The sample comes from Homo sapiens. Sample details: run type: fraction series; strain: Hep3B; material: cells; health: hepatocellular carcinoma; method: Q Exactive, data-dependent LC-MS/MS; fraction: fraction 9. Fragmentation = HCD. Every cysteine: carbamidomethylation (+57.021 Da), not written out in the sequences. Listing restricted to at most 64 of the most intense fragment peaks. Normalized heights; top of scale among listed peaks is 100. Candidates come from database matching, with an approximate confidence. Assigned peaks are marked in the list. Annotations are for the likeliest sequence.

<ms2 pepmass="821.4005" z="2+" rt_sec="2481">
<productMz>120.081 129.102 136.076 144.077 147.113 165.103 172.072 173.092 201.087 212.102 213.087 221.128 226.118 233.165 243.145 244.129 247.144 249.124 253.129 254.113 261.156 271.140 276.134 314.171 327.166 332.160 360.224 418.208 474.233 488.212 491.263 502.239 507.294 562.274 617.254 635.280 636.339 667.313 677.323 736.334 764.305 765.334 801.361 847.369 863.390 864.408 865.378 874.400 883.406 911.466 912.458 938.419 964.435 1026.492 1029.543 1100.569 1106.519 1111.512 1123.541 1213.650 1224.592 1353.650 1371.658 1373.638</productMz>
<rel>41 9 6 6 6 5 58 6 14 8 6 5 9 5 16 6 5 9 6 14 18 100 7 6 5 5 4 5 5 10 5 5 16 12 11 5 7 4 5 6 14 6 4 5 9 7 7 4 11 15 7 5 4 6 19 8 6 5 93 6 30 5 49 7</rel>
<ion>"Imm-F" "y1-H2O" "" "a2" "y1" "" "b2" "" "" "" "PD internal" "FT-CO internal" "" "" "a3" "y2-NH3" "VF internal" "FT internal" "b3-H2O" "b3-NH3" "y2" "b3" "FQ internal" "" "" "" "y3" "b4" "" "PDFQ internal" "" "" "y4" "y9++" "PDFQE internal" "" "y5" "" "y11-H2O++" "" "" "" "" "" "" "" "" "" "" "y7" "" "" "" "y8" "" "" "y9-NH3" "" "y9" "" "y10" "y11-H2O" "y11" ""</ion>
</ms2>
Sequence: NGVFTPDFQEFVNK, 99%
Modifications: none
Elemental formula: C76H108N18O23
Calculated mass: 1640.7835 Da
Mass error: +1.8 ppm
Intensity explained: 72%
Species: Homo sapiens
Measured neutral mass: 1640.786 Da
Order not shown by the fragments: N1-G2, F8-Q9